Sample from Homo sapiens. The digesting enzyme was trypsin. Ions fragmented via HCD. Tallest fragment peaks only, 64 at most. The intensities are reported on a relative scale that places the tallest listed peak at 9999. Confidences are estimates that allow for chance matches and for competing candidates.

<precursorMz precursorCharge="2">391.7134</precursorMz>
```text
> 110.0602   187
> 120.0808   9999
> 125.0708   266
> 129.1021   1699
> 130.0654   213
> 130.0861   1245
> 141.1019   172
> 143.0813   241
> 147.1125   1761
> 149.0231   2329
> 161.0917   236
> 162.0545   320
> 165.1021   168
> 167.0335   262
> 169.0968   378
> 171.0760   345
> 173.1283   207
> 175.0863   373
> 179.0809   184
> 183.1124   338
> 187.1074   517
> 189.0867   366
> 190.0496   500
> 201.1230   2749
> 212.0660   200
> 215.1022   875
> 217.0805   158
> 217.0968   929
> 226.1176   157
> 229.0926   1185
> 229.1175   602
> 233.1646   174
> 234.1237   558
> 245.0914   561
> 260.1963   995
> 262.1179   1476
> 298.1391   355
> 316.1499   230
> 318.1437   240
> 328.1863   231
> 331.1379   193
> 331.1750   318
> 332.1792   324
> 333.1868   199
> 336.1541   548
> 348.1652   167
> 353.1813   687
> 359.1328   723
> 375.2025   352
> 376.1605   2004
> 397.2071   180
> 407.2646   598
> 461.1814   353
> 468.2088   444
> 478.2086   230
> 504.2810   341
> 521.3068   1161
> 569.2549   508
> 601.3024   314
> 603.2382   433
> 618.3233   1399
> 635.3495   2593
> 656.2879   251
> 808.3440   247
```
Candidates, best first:
- FNNFLK, 0.50
- FNNFIK, 0.50
Neutral mass: 781.412 Da
Peaks accounted for, taking the likeliest candidate:
147.1125 y1+
260.1963 y2+
407.2646 y3+
521.3068 y4+
635.3495 y5+
262.1179 b2+
376.1605 b3+
129.1021 y1-H2O+
130.0861 y1-NH3+
504.2810 y4-NH3+
618.3233 y5-NH3+
245.0914 b2-NH3+
359.1328 b3-NH3+
234.1237 a2+
348.1652 a3+
229.0926 internal NN
375.2025 internal NFL
120.0808 F immonium